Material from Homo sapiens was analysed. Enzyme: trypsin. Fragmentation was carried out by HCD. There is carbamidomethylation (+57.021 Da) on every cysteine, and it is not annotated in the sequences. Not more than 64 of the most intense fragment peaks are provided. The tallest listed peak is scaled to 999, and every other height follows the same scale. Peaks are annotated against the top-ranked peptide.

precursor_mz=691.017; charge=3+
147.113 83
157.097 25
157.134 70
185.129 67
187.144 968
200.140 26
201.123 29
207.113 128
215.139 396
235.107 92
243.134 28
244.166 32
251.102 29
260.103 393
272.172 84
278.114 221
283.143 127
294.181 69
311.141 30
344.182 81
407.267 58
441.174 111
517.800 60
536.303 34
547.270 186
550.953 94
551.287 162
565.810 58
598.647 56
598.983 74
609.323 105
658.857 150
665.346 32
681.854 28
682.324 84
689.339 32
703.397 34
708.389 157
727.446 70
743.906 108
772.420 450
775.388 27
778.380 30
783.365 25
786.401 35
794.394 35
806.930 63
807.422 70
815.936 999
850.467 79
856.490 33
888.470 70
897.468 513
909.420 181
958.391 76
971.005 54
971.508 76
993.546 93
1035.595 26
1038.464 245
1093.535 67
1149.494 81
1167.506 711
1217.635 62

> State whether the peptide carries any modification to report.
Reportable modification: yes; carbamylation on the N-terminus.

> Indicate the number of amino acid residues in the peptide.
19 amino acid residues.

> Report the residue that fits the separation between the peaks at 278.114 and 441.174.
Difference 163.060, in line with tyrosine (Y) (residue mass 163.063).

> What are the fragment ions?
157.134 int(AL-CO) | 185.129 int(AL) | 251.102 int(YS) | 260.103 b2-H2O+ | 272.172 y2+ | 278.114 b2+ | 283.143 int(FY-CO) | 311.141 int(FY) | 441.174 b3+ | 565.810 y10++ | 598.647 y17+++ | 598.983 y17+++ M+1 | 609.323 y11++ | 658.857 y12++ | 708.389 y13++ | 727.446 y7+ | 743.906 y14++ | 772.420 y15++ | 806.930 y16-H2O++ | 807.422 y16-NH3++ | 815.936 y16++ | 856.490 y8+ | 888.470 y17-H2O++ | 897.468 y17++ | 971.005 y18++ | 971.508 y18++ M+1 | 993.546 y9+ | 1217.635 y11+

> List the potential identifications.
[Carbamyl]-SFYSGAVVSHHETALGLPR
Assignment confidence: very high, 99%